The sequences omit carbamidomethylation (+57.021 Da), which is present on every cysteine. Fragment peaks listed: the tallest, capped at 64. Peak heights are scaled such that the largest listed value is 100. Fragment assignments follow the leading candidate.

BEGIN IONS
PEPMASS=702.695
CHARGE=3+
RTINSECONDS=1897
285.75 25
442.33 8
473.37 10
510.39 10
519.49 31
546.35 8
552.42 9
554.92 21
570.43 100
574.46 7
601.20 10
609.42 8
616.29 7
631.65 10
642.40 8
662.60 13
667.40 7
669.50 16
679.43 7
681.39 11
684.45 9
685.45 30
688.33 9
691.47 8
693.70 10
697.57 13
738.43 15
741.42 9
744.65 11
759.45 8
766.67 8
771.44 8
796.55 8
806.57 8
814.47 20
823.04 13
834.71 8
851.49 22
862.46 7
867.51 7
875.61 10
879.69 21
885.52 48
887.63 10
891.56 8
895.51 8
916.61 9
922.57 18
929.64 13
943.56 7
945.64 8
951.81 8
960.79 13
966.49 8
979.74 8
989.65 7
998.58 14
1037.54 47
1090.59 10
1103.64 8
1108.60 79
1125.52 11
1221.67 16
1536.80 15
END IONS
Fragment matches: 473.37 (y4) | 570.43 (y5) | 285.75 (y5++) | 685.45 (y6) | 814.47 (y7) | 885.52 (y8) | 998.58 (y9) | 875.61 (y16++) | 679.43 (y19+++) | 609.42 (b6) | 738.43 (b7) | 851.49 (b8) | 922.57 (b9) | 1037.54 (b10) | 519.49 (b10++) | 1108.60 (b11) | 554.92 (b11++) | 1221.67 (b12) | 1536.80 (b15) | 552.42 (y5-H2O) | 667.40 (y6-H2O) | 796.55 (y7-H2O) | 867.51 (y8-H2O) | 510.39 (b10-H2O++) | 1090.59 (b11-H2O)
Candidates: {"AATLHDELADALAEDPPKTK": "99%"}
PTMs: none; Molecular formula: C91H148N24O33; Calculated monoisotopic mass: 2105.0641 Da; Matched intensity: 61%; Backbone bonds with an ion: 13 of 19; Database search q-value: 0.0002; Order not fixed by the main ion series: A2-L4, H5-D6, P17-K20

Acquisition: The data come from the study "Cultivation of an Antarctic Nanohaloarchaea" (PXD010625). The proteins underwent trypsin digestion. The instrument used was Orbitrap Fusion Lumos. Low-resolution MS/MS; allow 0.5 m/z on fragment masses.